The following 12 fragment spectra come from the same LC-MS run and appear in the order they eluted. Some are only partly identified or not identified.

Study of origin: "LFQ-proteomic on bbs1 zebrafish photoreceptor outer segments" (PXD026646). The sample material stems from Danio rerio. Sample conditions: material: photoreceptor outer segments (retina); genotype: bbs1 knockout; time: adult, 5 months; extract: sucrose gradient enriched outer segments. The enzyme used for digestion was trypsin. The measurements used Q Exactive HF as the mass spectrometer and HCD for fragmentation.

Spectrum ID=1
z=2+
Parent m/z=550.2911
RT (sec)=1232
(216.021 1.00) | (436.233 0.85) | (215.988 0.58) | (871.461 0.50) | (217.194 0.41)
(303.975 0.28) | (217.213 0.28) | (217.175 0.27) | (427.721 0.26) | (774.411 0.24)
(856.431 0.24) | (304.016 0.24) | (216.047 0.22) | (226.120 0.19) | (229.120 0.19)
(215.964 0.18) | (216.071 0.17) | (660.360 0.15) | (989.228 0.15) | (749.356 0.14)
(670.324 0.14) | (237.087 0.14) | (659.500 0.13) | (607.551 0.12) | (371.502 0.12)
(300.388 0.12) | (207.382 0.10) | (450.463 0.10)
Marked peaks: 229.120 (b2); 427.721 (y8-NH3^2); 436.233 (y8^2); 660.360 (y6); 774.411 (y7); 871.461 (y8)
Best hit: IDPNNTAVQK (0.90)
Chemical formula: C46H78N14O17 | Precursor error: +0.6 ppm | Measured neutral mass: 1098.568 Da | Residues whose order the peaks leave open: I1-D2, N5-K10

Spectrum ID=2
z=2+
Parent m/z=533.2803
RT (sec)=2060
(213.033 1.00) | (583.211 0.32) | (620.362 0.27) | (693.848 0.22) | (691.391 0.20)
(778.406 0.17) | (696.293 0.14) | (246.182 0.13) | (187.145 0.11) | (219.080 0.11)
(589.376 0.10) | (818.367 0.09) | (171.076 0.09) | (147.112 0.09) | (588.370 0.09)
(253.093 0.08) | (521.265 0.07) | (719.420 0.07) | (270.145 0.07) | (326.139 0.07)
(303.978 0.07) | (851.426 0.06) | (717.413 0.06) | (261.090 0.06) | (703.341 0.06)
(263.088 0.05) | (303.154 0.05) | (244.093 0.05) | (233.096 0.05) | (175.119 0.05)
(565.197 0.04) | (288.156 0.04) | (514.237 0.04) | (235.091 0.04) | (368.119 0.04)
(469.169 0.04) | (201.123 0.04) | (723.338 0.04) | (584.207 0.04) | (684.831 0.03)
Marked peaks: 175.119 (y1); 270.145 (b3-H2O); 288.156 (b3); 521.265 (y5); 778.406 (y8)
Best hit: SSLSGLTSGTR (0.90)
Chemical formula: C42H76N14O18 | Precursor error: -0.1 ppm | Measured neutral mass: 1064.546 Da | Residues whose order the peaks leave open: S1-L3, S4-L6, T7-T10

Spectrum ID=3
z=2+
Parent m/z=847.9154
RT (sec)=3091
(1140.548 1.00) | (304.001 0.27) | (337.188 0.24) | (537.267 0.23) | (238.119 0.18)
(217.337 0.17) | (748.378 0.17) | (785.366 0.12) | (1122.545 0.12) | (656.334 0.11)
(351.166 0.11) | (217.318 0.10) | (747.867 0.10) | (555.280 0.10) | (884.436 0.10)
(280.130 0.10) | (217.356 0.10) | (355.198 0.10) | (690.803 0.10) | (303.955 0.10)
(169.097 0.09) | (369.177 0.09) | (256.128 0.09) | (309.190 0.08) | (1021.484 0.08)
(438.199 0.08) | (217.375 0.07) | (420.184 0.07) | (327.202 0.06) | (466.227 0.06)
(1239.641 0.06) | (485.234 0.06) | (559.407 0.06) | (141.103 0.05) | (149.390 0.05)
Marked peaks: 141.103 (int AP-CO); 169.097 (int AP); 238.119 (int PAS-H2O); 256.128 (int PAS); 280.130 (b3-H2O); 351.166 (b4-H2O); 355.198 (int PASV); 369.177 (b4); 438.199 (b5-H2O); 485.234 (y4); 537.267 (b6-H2O); 555.280 (b6); 747.867 (y15^2); 1122.545 (y11-H2O); 1140.548 (y11); 1239.641 (y12)
Best hit: EAPASVPSTEAAVEVHT (0.90)
Chemical formula: C72H115N19O28 | Precursor error: +0.2 ppm | Measured neutral mass: 1693.816 Da | Residues whose order the peaks leave open: E1-A2, P3-A4, P7-V13, E14-T17

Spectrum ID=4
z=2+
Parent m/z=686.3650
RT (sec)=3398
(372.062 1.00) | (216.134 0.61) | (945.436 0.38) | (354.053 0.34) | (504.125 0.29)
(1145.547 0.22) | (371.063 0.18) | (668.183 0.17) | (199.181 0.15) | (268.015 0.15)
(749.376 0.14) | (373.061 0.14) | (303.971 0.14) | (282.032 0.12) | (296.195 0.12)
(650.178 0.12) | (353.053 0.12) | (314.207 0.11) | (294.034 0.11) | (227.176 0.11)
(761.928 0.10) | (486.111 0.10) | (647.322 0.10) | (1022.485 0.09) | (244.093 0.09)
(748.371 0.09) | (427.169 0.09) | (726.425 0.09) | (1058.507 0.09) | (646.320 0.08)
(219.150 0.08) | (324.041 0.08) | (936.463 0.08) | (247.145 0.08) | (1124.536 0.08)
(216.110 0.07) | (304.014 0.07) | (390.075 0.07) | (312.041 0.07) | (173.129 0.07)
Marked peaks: 199.181 (a2); 227.176 (b2); 296.195 (b3-H2O); 314.207 (b3); 945.436 (y9); 1058.507 (y10); 1145.547 (y11)
Best hit: LLSIGDANGDIQR (0.90)
Chemical formula: C57H98N18O21 | Precursor error: +0.0 ppm | Measured neutral mass: 1370.715 Da | Residues whose order the peaks leave open: G5-R13

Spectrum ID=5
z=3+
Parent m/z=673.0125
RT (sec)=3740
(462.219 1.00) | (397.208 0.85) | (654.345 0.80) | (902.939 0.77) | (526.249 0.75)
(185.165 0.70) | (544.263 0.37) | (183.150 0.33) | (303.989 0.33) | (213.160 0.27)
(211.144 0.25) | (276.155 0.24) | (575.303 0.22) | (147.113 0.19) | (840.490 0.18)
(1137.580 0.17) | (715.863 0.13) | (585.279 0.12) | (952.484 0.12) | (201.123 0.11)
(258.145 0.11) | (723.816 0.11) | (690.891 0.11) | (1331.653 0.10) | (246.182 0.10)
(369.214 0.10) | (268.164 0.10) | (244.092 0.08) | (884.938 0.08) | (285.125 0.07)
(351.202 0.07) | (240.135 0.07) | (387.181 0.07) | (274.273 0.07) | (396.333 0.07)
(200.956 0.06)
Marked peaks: 147.113 (y1); 185.165 (a2); 213.160 (b2); 246.182 (y2); 715.863 (y13^2); 902.939 (y17^2); 1137.580 (y10); 1331.653 (y12)
Best hit: IVSTADVGHDEFSTQALVK (0.90)
Chemical formula: C88H141N23O31 | Precursor error: -0.4 ppm | Measured neutral mass: 2016.016 Da | Residues whose order the peaks leave open: I1-V2, S3-D6, G8-H9, D10-L17

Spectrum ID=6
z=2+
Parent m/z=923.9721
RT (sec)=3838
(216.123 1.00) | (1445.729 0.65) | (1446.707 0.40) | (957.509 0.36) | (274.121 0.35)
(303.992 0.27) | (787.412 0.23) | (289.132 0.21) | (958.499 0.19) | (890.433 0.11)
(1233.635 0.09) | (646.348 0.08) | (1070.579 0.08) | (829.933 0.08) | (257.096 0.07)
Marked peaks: 274.121 (b2); 289.132 (int C(cam)K); 787.412 (y13^2); 890.433 (b7); 957.509 (y8); 1070.579 (y9); 1233.635 (y10); 1445.729 (y12)
Best hit: IC(cam)KPDYLPTEQDVLR (0.90)
Chemical formula: C81H131N21O26S | Precursor error: +0.1 ppm | Measured neutral mass: 1845.930 Da | Residues whose order the peaks leave open: I1-C2, P4-D5, P8-R15

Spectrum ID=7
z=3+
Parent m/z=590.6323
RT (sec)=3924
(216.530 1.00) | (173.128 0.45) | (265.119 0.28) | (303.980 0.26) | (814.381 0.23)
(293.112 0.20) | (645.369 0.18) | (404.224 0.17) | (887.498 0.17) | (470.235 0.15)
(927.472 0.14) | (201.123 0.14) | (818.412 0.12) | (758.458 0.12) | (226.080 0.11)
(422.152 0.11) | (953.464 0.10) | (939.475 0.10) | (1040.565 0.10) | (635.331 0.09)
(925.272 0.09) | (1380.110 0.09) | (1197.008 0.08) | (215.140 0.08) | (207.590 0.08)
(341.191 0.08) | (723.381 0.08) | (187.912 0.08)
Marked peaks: 173.128 (a2); 201.123 (b2); 341.191 (y3); 470.235 (y4); 635.331 (y11^2); 814.381 (y7); 927.472 (y8); 939.475 (b9-NH3); 1040.565 (y9)
Best hit: TVDGQQTIIAC(cam)IEGHK (0.90)
Chemical formula: C74H124N22O26S | Precursor error: -1.5 ppm | Measured neutral mass: 1768.875 Da | Residues whose order the peaks leave open: T1-V2, D3-Q5, Q6-T7, A10-I12, G14-K16

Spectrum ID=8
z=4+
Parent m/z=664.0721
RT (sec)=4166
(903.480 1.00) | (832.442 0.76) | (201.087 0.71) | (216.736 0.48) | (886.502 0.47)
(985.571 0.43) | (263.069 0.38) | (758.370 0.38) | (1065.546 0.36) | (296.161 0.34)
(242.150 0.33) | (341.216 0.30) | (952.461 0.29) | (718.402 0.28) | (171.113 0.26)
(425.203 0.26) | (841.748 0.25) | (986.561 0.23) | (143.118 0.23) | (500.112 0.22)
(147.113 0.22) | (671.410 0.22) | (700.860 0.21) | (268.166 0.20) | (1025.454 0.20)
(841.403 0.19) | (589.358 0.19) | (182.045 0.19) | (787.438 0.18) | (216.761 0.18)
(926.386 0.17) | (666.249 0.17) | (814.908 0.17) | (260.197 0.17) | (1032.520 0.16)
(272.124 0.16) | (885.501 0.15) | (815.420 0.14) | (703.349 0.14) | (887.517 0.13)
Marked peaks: 147.113 (y1); 700.860 (y13^2); 703.349 (y20^3); 758.370 (y14^2); 814.908 (y15^2); 841.403 (y23^3); 926.386 (b8); 1025.454 (b9)
Best hit: MDWLHGEGVLDNEGRPVAAETQTK (0.90)
Chemical formula: C113H177N33O39S | Precursor error: -0.3 ppm | Measured neutral mass: 2652.259 Da | Residues whose order the peaks leave open: D2-L4, H5-G8, N12-T23

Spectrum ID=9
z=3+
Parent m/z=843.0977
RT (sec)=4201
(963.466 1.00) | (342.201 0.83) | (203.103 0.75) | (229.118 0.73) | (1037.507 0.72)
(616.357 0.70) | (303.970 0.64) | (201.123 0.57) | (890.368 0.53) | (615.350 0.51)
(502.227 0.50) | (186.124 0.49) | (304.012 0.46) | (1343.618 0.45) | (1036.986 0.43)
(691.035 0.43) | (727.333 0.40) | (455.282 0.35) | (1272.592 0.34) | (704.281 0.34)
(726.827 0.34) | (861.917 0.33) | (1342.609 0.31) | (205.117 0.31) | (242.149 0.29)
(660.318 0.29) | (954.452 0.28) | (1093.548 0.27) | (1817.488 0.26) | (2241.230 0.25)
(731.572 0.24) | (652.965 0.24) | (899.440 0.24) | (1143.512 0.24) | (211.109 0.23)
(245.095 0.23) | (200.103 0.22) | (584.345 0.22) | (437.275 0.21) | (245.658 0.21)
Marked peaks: 201.123 (a2); 205.117 (y2); 211.109 (b2-H2O); 229.118 (b2); 342.201 (b3); 437.275 (b4-H2O); 455.282 (b4); 584.345 (b5-H2O); 660.318 (y7); 899.440 (y10); 954.452 (y19-H2O^2); 963.466 (y19^2); 1036.986 (y20^2); 1093.548 (y21^2)
Best hit: EVLLFPAM(ox)KPEDNKPAAPAEGTSV (0.90)
Chemical formula: C112H179N27O37S | Precursor error: +1.5 ppm | Measured neutral mass: 2526.271 Da | Residues whose order the peaks leave open: E1-V2, P6-K14, P15-A17, P18-T22, S23-V24

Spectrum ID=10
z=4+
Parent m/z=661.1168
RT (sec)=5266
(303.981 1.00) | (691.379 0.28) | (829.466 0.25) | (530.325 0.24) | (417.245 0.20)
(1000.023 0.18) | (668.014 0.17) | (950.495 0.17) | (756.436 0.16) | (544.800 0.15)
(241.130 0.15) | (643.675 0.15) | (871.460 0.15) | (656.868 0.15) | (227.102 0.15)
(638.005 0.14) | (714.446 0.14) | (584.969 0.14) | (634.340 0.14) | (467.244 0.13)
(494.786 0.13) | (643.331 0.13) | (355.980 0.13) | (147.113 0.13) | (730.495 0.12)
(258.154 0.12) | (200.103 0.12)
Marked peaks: 147.113 (y1); 417.245 (y4); 494.786 (b8^2); 530.325 (y5); 643.331 (b16^3); 656.868 (precursor-NH3^4); 714.446 (y7); 829.466 (y8); 871.460 (b7-H2O); 1000.023 (b17^2)
Best hit: RPIAQWHVLKPEEEVDALLAAQK (0.90)
Chemical formula: C120H193N33O34 | Precursor error: -0.3 ppm | Measured neutral mass: 2640.438 Da | Residues whose order the peaks leave open: R1-V8, L9-V15, A20-Q22

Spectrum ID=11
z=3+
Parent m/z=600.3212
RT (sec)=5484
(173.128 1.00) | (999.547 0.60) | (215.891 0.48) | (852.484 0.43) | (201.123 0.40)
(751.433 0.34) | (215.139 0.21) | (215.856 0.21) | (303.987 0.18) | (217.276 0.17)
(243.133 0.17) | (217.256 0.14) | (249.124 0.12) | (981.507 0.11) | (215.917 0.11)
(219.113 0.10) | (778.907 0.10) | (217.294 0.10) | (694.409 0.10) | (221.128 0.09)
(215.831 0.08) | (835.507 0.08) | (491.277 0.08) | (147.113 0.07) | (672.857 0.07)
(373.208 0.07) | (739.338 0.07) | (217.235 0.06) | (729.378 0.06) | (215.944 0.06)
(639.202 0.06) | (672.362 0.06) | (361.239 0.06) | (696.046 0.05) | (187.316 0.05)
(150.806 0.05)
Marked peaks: 147.113 (y1); 215.139 (a2); 243.133 (b2); 672.362 (y12^2); 672.857 (y12^2 13C); 729.378 (y13^2); 778.907 (y14^2); 835.507 (y7)
Best hit: LEVNGENAHPLFAFLK (0.90)
Chemical formula: C84H127N21O23 | Precursor error: +0.2 ppm | Measured neutral mass: 1797.942 Da | Residues whose order the peaks leave open: L1-E2, G5-H9, P10-L15
Probably mixed in: SIFTGFSVTIK, 2+, precursor 600.34. Ions: 201.123 (b2); 694.409 (y6); 751.433 (y7); 852.484 (y8); 999.547 (y9)

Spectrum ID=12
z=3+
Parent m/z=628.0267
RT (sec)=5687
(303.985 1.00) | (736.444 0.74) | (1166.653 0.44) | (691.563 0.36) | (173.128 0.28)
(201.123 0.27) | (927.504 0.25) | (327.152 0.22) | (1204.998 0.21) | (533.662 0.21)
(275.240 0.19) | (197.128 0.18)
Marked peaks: 173.128 (a2); 201.123 (b2); 736.444 (y6); 1166.653 (y10)
Best hit: LSLSTTISTELPLTHLR (0.60); anything else (0.40)
Measured neutral mass: 1881.058 Da